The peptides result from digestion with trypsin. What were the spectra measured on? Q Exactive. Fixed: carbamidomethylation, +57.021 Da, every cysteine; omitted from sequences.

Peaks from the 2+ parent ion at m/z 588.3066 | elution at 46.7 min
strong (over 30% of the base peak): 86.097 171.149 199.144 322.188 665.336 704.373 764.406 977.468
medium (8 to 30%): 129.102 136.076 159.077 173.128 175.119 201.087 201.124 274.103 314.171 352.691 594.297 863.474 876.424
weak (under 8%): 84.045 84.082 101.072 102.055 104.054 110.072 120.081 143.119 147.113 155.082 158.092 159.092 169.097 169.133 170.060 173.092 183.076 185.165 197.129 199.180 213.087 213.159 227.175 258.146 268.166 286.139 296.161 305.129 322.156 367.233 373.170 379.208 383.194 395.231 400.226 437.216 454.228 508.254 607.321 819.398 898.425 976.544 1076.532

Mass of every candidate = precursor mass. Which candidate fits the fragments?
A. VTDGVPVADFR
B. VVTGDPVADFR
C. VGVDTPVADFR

B, sequence VVTGDPVADFR. A count of matched b and y ions gives 10 for A, 12 for B and 8 for C.

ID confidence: high, 99%
Peak annotations: 120.081 -> imm F, 158.092 -> y1-NH3, 159.077 -> int(TG), 169.133 -> int(PV-CO), 171.149 -> a2, 173.128 -> int(VT-CO), 175.119 -> y1, 197.129 -> int(PV), 199.144 -> b2, 201.124 -> int(VT), 213.087 -> int(DP), 258.146 -> int(VTG), 268.166 -> int(PVA), 274.103 -> int(TGD), 286.139 -> int(VAD), 322.188 -> y2, 352.691 -> y6++, 373.170 -> int(VTGD), 383.194 -> int(DPVA), 437.216 -> y3, 454.228 -> b5-H2O, 508.254 -> y4, 607.321 -> y5, 704.373 -> y6, 819.398 -> y7, 876.424 -> y8, 977.468 -> y9, 1076.532 -> y10
Likely interfering peptide: EALVVASQGFR [z=2] - 201.087 -> b2, 314.171 -> b3, 379.208 -> y3, 594.297 -> y5, 665.336 -> y6, 764.406 -> y7, 863.474 -> y8